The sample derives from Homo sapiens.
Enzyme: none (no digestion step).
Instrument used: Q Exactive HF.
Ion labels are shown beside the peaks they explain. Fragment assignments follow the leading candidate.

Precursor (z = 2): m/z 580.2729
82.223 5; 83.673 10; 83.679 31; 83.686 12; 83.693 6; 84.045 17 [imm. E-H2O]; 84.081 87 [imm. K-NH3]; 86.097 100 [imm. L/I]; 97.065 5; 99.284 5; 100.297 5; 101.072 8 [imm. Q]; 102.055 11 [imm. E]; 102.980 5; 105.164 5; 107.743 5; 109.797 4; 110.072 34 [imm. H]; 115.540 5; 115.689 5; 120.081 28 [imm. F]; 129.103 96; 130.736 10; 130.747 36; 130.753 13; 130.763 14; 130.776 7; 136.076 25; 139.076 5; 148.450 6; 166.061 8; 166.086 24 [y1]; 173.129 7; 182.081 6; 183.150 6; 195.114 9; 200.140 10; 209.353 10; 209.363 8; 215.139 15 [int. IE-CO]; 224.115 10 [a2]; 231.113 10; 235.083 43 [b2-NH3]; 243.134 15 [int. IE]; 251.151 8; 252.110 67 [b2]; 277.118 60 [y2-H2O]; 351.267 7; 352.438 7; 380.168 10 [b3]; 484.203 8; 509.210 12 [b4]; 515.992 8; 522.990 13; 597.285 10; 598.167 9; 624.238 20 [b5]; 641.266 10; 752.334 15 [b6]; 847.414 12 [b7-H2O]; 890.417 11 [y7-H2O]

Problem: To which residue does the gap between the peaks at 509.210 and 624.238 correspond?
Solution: The spacing of 115.028 matches aspartate (D), whose residue mass is 115.027.

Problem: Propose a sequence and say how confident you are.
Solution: NHQEDKIEF
Match confidence: high
Other contenders: none in contention

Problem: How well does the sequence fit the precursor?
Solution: The error is +0.6 ppm relative to the theoretical m/z of 580.2726.

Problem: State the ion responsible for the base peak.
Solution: m/z 86.097: imm. L/I, the immonium ion of leucine or isoleucine.